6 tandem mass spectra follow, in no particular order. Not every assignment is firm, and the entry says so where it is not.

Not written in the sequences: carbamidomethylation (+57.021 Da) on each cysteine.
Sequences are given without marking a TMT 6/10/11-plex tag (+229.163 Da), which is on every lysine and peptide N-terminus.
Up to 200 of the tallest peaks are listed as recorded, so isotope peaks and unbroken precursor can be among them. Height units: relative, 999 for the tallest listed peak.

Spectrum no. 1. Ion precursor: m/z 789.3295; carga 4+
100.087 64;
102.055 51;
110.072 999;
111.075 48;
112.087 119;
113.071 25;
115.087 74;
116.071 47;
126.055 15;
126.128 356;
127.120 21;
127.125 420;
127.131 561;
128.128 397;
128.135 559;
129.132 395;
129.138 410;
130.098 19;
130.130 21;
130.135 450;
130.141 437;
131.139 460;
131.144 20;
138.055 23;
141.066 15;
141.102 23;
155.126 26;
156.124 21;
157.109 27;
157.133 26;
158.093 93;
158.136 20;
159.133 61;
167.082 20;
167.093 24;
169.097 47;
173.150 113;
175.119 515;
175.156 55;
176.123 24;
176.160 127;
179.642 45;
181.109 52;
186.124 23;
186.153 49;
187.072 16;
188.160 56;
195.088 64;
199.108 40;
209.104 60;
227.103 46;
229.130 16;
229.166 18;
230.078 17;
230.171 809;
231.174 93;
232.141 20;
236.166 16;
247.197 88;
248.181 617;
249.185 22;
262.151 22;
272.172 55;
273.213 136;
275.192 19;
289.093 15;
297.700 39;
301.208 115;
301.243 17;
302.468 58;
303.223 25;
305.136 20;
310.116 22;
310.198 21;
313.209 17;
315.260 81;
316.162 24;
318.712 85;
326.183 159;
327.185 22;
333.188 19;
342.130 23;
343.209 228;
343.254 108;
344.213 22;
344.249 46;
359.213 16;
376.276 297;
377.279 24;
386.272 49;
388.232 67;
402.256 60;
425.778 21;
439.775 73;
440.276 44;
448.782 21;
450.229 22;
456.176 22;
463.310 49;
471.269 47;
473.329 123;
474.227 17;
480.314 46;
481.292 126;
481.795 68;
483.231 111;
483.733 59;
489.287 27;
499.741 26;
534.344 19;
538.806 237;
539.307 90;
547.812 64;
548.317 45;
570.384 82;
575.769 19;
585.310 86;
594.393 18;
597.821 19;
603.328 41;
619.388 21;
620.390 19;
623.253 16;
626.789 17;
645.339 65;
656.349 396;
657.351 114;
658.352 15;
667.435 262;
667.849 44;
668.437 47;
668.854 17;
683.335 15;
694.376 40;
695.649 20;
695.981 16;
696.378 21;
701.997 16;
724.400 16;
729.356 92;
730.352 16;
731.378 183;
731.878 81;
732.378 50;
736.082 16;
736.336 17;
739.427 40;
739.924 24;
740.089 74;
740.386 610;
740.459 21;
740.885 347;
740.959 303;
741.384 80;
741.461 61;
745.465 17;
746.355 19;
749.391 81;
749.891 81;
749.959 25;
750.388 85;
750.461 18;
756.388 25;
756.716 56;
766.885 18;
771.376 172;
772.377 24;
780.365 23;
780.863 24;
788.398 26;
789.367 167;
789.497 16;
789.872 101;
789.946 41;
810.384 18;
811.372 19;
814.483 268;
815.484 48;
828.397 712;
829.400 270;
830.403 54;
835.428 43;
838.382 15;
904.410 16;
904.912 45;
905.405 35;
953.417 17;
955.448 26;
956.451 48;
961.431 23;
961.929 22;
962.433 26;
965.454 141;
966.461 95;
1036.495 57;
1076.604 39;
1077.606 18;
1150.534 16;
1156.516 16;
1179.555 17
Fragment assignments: 175.119 y1, 343.209 y3, 471.269 y4, 585.310 y5, 656.349 y6, 771.376 y7, 828.397 y8, 965.454 y9, 483.231 y9++, 1036.495 y10, 1150.534 y11, 575.769 y11++, 343.254 b1, 480.314 b2, 318.712 b3++, 439.775 b5++, 157.109 y1-H2O, 158.093 y1-NH3, 229.130 y2-NH3, 326.183 y3-NH3, 810.384 y8-H2O, 811.372 y8-NH3, 474.227 y9-H2O++, 619.388 b3-NH3, 310.198 b3-NH3++, 481.292 b6-H3PO4++, 1076.604 b7-H3PO4, 538.806 b7-H3PO4++, 603.328 b8-H3PO4++, 667.849 b9-H3PO4++, 315.260 a1, 310.116 int. HGD, 102.055 imm(E), 110.072 imm(H), 112.087 imm(R-NH3), 230.171 whole tag, 126.128 reporter, 127.120 reporter, 127.125 reporter, 127.131 reporter, 128.128 reporter, 128.135 reporter, 129.132 reporter, 129.138 reporter, 130.130 reporter, 130.135 reporter, 130.141 reporter, 131.139 reporter, 131.144 reporter, 111.075 imm(H) 13C, 176.123 y1 13C, 231.174 whole tag 13C, 327.185 y3-NH3 13C, 344.213 y3 13C, 440.276 b5++ 13C, 481.795 b6-H3PO4++ 13C, 483.733 y9++ 13C, 539.307 b7-H3PO4++ 13C, 620.390 b3-NH3 13C, 657.351 y6 13C, 658.352 y6 13C2, 772.377 y7 13C, 829.400 y8 13C, 830.403 y8 13C2, 966.461 y9 13C, 1077.606 b7-H3PO4 13C
Top hit: LHRIET(ph)DEEES(ph)CDNAHGDANQPAR at M+1
Conf.: near certain
Modifications: phosphorylation on T6 and phosphorylation on S11
Formula: C117[13C]4H192N39[15N]O53P2S
Calculated monoisotopic mass: 3152.2859 Da
Bond coverage: 14 of 23
Precursor neutral mass: 3153.289 Da (M+1 peak)

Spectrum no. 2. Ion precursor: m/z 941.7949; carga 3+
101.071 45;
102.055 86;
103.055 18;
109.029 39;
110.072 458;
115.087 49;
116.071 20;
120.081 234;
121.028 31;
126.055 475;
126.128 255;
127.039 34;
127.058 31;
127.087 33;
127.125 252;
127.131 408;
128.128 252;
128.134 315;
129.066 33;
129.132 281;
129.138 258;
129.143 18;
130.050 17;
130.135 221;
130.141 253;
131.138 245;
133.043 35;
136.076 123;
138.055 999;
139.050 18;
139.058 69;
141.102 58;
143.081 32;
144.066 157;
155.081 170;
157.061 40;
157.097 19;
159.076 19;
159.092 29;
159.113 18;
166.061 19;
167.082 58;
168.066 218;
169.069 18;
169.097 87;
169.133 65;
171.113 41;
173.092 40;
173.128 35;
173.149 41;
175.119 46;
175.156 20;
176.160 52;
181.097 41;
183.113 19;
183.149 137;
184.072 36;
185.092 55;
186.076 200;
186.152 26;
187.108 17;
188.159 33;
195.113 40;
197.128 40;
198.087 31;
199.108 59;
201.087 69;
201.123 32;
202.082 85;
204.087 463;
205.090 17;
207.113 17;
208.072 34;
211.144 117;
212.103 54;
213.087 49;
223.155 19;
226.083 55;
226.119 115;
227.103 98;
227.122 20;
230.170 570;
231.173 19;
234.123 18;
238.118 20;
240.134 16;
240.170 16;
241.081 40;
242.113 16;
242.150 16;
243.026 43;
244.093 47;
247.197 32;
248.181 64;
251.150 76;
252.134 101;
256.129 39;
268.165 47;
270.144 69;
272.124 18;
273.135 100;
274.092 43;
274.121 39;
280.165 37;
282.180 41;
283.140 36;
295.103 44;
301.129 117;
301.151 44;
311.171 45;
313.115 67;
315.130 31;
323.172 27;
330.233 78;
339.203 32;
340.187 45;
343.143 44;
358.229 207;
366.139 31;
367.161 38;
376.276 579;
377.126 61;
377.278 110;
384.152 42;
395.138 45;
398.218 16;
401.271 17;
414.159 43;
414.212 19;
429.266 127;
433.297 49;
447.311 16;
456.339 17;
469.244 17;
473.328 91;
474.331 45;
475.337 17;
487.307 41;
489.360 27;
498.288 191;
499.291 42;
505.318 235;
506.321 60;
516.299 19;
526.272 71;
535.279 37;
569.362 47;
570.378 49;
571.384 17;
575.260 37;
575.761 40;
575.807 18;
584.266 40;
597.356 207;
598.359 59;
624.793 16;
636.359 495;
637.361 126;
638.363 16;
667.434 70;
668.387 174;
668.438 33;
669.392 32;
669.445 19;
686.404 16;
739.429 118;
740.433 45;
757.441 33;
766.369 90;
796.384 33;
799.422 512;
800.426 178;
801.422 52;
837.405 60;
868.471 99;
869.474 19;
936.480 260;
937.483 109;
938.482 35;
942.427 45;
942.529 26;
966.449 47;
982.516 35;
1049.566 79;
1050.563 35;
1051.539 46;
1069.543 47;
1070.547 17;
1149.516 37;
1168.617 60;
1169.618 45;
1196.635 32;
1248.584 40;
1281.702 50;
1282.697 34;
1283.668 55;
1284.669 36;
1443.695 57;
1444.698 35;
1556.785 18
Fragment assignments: 376.276 y1, 505.318 y2, 636.359 y3, 799.422 y4, 936.480 y5, 1049.566 y6, 1196.635 y7, 1283.668 y8, 1443.695 y9, 1556.785 y10, 358.229 b1, 429.266 b2, 766.369 b5, 837.405 b6, 966.449 b7, 487.307 y2-H2O, 498.288 b3-H3PO4, 597.356 b4-H3PO4, 668.387 b5-H3PO4, 739.429 b6-H3PO4, 868.471 b7-H3PO4, 982.516 b8-H3PO4, 1069.543 b9-H3PO4, 1149.516 b9-H2O, 1168.617 b10-H3PO4, 1248.584 b10-H2O, 1281.702 b11-H3PO4, 330.233 a1, 401.271 a2, 115.087 int. AA-CO, 143.081 int. AA, 159.113 int. SV-CO, 169.097 int. SV-H2O, 171.113 int. VA, 173.092 int. AE-CO, 184.072 int. NS-H2O, 187.108 int. SV, 201.087 int. AE, 202.082 int. NS, 223.155 int. LH-CO, 226.083 int. EN-H2O, 242.150 int. VAA, 244.093 int. EN, 251.150 int. LH, 272.124 int. AAE, 273.135 int. HY-CO, 274.121 int. IC, 283.140 int. NSV-H2O, 301.129 int. HY, 301.151 int. NSV, 315.130 int. AEN, 377.126 int. CSF-H2O, 395.138 int. CSF, 398.218 int. FLH, 414.212 int. LHY, 101.071 imm(Q), 102.055 imm(E), 110.072 imm(H), 120.081 imm(F), 133.043 imm(C(cam)), 136.076 imm(Y), 230.170 whole tag, 126.128 reporter, 127.125 reporter, 127.131 reporter, 128.128 reporter, 128.134 reporter, 129.132 reporter, 129.138 reporter, 129.143 reporter, 130.135 reporter, 130.141 reporter, 131.138 reporter, 231.173 whole tag 13C, 377.278 y1 13C, 499.291 b3-H3PO4 13C, 506.321 y2 13C, 598.359 b4-H3PO4 13C, 637.361 y3 13C, 638.363 y3 13C2, 669.392 b5-H3PO4 13C, 740.433 b6-H3PO4 13C, 800.426 y4 13C, 801.422 y4 13C2, 869.474 b7-H3PO4 13C, 937.483 y5 13C, 938.482 y5 13C2, 1050.563 y6 13C, 1070.547 b9-H3PO4 13C, 1169.618 b10-H3PO4 13C, 1282.697 b11-H3PO4 13C, 1284.669 y8 13C, 1444.698 y9 13C
Top hit: QAS(ph)VAAENSVICSFLHYMEK at M+1
Conf.: near certain
Modifications: phosphorylation on S3
Formula: C115[13C]8H195N28[15N]2O39PS2
Calculated monoisotopic mass: 2821.3586 Da
Bond coverage: 15 of 19
Precursor neutral mass: 2822.363 Da (M+1 peak)

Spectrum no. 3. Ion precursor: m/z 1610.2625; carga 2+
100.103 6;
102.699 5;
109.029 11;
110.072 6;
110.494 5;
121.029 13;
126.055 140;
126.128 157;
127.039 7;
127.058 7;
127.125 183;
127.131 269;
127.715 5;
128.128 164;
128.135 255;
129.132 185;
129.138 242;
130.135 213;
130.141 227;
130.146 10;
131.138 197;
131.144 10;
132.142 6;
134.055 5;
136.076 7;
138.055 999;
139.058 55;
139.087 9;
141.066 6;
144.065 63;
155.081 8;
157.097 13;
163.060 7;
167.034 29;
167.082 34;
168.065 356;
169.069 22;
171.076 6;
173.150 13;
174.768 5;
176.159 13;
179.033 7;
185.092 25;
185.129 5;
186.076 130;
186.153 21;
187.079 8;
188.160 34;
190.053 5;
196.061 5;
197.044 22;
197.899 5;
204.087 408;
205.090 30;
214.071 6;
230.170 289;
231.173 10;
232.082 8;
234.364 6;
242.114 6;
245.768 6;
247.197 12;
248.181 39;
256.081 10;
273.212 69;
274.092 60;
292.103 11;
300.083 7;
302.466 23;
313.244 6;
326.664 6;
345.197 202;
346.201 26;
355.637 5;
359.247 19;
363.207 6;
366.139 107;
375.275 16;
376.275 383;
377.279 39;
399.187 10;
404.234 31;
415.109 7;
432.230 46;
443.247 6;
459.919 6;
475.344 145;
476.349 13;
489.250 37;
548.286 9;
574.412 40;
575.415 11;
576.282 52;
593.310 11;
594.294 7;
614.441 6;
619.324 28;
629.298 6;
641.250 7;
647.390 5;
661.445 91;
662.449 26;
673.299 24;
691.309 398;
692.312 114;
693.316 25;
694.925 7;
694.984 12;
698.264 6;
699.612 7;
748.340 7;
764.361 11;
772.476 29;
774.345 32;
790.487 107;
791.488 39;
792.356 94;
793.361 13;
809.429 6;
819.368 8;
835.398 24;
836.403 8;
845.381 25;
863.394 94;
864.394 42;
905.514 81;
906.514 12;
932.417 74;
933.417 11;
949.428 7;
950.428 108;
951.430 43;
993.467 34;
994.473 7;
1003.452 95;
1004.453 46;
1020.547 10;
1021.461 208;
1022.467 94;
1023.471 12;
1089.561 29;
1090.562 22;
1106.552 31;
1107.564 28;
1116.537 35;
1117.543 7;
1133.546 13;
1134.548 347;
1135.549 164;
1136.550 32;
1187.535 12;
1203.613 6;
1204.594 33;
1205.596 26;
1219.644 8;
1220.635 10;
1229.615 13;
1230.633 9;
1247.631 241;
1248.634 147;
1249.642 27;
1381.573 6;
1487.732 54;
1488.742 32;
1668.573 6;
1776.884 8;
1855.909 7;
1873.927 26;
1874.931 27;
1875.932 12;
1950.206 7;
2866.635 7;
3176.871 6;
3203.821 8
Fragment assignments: 376.275 y1, 475.344 y2, 574.412 y3, 661.445 y4, 790.487 y5, 905.514 y6, 1020.547 y7, 1187.535 y8, 345.197 b1, 432.230 b2, 489.250 b3, 576.282 b4, 691.309 b5, 792.356 b6, 863.394 b7, 950.428 b8, 1021.461 b9, 1134.548 b10, 1247.631 b11, 359.247 y1-NH3, 772.476 y5-H2O, 1089.561 y8-H3PO4, 1204.594 y9-H3PO4, 1487.732 y12-H3PO4, 1776.884 y15-H3PO4, 1873.927 y16-H3PO4, 673.299 b5-H2O, 774.345 b6-H2O, 845.381 b7-H2O, 932.417 b8-H2O, 1003.452 b9-H2O, 1116.537 b10-H2O, 1229.615 b11-H2O, 404.234 a2, 548.286 a4, 764.361 a6, 835.398 a7, 993.467 a9, 1106.552 a10, 1219.644 a11, 157.097 int. PS-CO, 167.082 int. PS-H2O, 185.092 int. PS, 185.129 int. AI, 399.187 int. PSVD, 230.170 whole tag, 126.128 reporter, 127.125 reporter, 127.131 reporter, 128.128 reporter, 128.135 reporter, 129.132 reporter, 129.138 reporter, 130.135 reporter, 130.141 reporter, 130.146 reporter, 131.138 reporter, 131.144 reporter, 132.142 reporter 13C, 231.173 whole tag 13C, 346.201 b1 13C, 377.279 y1 13C, 476.349 y2 13C, 575.415 y3 13C, 662.449 y4 13C, 692.312 b5 13C, 693.316 b5 13C2, 791.488 y5 13C, 793.361 b6 13C, 836.403 a7 13C, 864.394 b7 13C, 906.514 y6 13C, 933.417 b8-H2O 13C, 951.430 b8 13C, 994.473 a9 13C, 1004.453 b9-H2O 13C, 1022.467 b9 13C, 1023.471 b9 13C2, 1090.562 y8-H3PO4 13C, 1107.564 a10 13C, 1117.543 b10-H2O 13C, 1135.549 b10 13C, 1136.550 b10 13C2, 1205.596 y9-H3PO4 13C, 1220.635 a11 13C, 1230.633 b11-H2O 13C, 1248.634 b11 13C, 1249.642 b11 13C2, 1488.742 y12-H3PO4 13C, 1874.931 y16-H3PO4 13C, 1875.932 y16-H3PO4 13C2
Top hit: DSGSDTASAIIPSTTPSVDS(ph)DDESVVK at M+1
Conf.: very likely
Modifications: phosphorylation on S20
Formula: C125[13C]8H219N30[15N]2O57P
Calculated monoisotopic mass: 3217.5169 Da
Bond coverage: 19 of 26
Precursor neutral mass: 3218.510 Da (M+1 peak)

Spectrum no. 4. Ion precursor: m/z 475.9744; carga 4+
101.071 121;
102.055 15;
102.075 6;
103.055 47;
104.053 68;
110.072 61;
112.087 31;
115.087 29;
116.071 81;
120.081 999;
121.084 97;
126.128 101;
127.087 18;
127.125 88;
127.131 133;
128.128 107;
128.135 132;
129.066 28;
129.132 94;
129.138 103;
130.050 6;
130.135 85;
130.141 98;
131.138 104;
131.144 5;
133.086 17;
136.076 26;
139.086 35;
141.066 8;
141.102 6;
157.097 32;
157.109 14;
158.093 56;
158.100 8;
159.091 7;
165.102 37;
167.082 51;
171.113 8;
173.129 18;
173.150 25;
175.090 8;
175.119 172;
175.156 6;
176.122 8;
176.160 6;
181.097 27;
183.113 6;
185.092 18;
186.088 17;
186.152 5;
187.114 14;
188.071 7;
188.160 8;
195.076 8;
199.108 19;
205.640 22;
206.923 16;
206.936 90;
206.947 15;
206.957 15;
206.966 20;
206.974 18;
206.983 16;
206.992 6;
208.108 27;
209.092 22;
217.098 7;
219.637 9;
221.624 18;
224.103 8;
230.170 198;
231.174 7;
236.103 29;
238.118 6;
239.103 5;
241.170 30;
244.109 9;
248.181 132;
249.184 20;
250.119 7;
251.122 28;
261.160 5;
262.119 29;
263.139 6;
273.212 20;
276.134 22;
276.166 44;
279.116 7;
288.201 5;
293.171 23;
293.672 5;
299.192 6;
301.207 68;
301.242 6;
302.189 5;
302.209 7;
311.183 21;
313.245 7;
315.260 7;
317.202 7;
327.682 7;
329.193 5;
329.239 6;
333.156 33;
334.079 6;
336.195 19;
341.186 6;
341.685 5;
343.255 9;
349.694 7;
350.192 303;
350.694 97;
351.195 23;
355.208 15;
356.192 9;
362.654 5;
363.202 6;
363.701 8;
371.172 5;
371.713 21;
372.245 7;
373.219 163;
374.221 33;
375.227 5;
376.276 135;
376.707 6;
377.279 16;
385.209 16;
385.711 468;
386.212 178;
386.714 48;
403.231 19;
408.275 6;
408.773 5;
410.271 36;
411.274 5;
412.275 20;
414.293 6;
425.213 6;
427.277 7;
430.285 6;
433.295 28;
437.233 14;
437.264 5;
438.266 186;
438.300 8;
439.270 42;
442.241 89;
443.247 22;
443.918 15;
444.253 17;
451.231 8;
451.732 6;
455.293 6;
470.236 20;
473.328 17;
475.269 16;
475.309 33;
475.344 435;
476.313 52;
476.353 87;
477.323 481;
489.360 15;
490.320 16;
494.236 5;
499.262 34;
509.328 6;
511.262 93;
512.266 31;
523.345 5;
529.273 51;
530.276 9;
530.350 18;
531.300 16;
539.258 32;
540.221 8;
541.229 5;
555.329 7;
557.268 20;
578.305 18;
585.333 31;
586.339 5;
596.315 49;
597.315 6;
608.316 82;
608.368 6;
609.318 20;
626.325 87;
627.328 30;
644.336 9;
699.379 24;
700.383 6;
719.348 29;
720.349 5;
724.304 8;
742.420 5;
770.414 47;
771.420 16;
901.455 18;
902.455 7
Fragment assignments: none
Top hit: none found
Precursor neutral mass: 1899.868 Da

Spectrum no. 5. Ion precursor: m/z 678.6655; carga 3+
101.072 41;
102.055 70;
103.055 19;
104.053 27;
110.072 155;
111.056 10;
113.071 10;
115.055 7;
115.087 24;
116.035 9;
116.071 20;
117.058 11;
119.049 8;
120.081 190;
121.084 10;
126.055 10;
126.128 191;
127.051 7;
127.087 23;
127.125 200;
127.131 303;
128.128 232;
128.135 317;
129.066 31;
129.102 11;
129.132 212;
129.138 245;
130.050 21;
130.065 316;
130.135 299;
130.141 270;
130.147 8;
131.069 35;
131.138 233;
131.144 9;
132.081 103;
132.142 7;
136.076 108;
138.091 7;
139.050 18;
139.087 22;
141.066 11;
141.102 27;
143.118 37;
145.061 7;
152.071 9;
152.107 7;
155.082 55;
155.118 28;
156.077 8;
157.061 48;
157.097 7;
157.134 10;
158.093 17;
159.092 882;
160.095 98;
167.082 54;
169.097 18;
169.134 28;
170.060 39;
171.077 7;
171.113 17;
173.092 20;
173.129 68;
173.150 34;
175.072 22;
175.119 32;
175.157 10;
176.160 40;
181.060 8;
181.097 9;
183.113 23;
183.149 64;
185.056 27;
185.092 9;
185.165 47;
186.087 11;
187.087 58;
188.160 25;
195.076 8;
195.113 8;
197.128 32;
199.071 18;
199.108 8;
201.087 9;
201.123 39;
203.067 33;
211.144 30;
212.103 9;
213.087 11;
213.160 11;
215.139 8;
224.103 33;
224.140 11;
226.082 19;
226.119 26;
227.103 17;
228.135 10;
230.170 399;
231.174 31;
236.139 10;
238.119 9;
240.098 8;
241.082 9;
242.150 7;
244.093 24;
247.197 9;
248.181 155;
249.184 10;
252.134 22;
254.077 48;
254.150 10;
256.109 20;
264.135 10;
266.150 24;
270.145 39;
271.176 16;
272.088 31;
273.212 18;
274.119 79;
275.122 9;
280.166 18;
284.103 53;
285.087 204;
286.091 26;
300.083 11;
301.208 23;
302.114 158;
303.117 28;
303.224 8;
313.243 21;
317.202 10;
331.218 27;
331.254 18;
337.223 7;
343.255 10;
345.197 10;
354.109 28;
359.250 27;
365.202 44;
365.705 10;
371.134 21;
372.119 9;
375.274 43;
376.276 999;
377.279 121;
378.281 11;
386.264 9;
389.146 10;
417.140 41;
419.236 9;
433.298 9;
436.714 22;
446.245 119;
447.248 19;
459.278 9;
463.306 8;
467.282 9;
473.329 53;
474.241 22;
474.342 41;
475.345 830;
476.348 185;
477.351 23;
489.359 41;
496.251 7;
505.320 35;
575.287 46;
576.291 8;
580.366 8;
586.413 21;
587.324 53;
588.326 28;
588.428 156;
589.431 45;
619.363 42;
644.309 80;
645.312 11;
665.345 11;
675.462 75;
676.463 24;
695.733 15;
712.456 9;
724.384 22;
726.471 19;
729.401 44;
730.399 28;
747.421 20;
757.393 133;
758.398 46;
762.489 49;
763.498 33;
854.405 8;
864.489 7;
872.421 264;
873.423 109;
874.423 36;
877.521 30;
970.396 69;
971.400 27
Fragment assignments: 376.276 y1, 475.345 y2, 588.428 y3, 675.462 y4, 762.489 y5, 877.521 y6, 331.218 b1, 446.245 b2, 575.287 b3, 970.396 b6, 359.250 y1-NH3, 644.309 b4-H3PO4, 757.393 b5-H3PO4, 872.421 b6-H3PO4, 303.224 a1, 157.061 int. SS-H2O, 173.129 int. SL-CO, 175.072 int. SS, 183.113 int. SL-H2O, 185.056 int. DS-H2O, 185.165 int. LV-CO, 201.123 int. SL, 203.067 int. DS, 213.160 int. LV, 274.119 int. DW-CO, 302.114 int. DW, 371.134 int. WDS-H2O, 389.146 int. WDS, 417.140 int. DWD, 102.055 imm(E), 159.092 imm(W), 230.170 whole tag, 126.128 reporter, 127.125 reporter, 127.131 reporter, 128.128 reporter, 128.135 reporter, 129.132 reporter, 129.138 reporter, 130.135 reporter, 130.141 reporter, 130.147 reporter, 131.138 reporter, 131.144 reporter, 132.142 reporter 13C, 160.095 imm(W) 13C, 231.174 whole tag 13C, 275.122 int. DW-CO 13C, 303.117 int. DW 13C, 377.279 y1 13C, 378.281 y1 13C2, 447.248 b2 13C, 476.348 y2 13C, 477.351 y2 13C2, 576.291 b3 13C, 589.431 y3 13C, 645.312 b4-H3PO4 13C, 676.463 y4 13C, 758.398 b5-H3PO4 13C, 763.498 y5 13C, 873.423 b6-H3PO4 13C, 874.423 b6-H3PO4 13C2, 971.400 b6 13C
Top hit: TDES(ph)LDWDSSLVK at M+1
Conf.: near certain
Modifications: phosphorylation on S4
Formula: C80[13C]8H140N17[15N]2O33P
Calculated monoisotopic mass: 2031.9808 Da
Bond coverage: 10 of 12
Precursor neutral mass: 2032.975 Da (M+1 peak)

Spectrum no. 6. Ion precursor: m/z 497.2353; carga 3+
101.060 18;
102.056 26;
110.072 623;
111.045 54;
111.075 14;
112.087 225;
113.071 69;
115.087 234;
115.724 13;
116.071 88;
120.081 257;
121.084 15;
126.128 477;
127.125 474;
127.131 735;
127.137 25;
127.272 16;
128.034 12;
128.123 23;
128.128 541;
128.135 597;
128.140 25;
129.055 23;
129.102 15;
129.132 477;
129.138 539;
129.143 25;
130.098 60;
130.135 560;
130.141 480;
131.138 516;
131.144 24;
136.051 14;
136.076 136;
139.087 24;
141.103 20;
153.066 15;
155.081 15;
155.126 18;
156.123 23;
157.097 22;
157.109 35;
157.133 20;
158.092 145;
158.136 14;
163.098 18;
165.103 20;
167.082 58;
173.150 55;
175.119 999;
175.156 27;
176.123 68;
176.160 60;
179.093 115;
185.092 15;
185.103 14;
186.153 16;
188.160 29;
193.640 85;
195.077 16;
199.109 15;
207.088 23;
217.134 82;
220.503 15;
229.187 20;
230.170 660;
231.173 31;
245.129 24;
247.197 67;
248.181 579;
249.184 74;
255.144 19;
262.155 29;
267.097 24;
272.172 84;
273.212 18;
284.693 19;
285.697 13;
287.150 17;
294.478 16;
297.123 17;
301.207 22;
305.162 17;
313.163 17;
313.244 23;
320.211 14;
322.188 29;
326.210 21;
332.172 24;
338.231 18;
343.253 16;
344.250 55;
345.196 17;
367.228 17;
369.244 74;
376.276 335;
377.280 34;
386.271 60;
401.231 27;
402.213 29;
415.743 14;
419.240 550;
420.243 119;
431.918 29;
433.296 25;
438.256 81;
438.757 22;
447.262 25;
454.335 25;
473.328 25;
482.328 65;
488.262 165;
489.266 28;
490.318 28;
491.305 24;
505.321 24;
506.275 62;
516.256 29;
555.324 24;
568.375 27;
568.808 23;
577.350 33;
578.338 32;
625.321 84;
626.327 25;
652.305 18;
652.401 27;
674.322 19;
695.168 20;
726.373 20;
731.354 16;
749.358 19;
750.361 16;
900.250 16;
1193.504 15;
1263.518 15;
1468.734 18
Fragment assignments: 175.119 y1, 322.188 y2, 419.240 y3, 386.271 b1, 193.640 b1++, 157.109 y1-H2O, 158.092 y1-NH3, 305.162 y2-NH3, 401.231 y3-H2O, 402.213 y3-NH3, 488.262 y4-H3PO4, 625.321 y5-H3PO4, 313.163 y5-H3PO4++, 726.373 y6-H3PO4, 482.328 b2-NH3, 568.375 b3-H3PO4, 284.693 b3-H3PO4++, 217.134 int. PF-CO, 245.129 int. PF, 110.072 imm(H), 112.087 imm(R-NH3), 120.081 imm(F), 230.170 whole tag, 126.128 reporter, 127.125 reporter, 127.131 reporter, 127.137 reporter, 128.123 reporter, 128.128 reporter, 128.135 reporter, 128.140 reporter, 129.132 reporter, 129.138 reporter, 129.143 reporter, 130.135 reporter, 130.141 reporter, 131.138 reporter, 131.144 reporter, 111.075 imm(H) 13C, 121.084 imm(F) 13C, 176.123 y1 13C, 231.173 whole tag 13C, 420.243 y3 13C, 489.266 y4-H3PO4 13C, 626.327 y5-H3PO4 13C
Top hit: RLS(ph)THS(ph)PFR
Conf.: very likely
Modifications: phosphorylation on S3 and phosphorylation on S6
Formula: C56[13C]4H99N18[15N]O21P2
Calculated monoisotopic mass: 1488.6843 Da
Bond coverage: 4 of 8
Precursor neutral mass: 1488.684 Da

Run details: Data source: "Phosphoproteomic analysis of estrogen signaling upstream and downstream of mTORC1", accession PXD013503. The sample is from Homo sapiens. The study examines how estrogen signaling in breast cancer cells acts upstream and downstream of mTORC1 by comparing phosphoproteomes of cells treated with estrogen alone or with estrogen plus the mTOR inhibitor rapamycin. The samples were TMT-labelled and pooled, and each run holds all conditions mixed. Acquired on Q Exactive.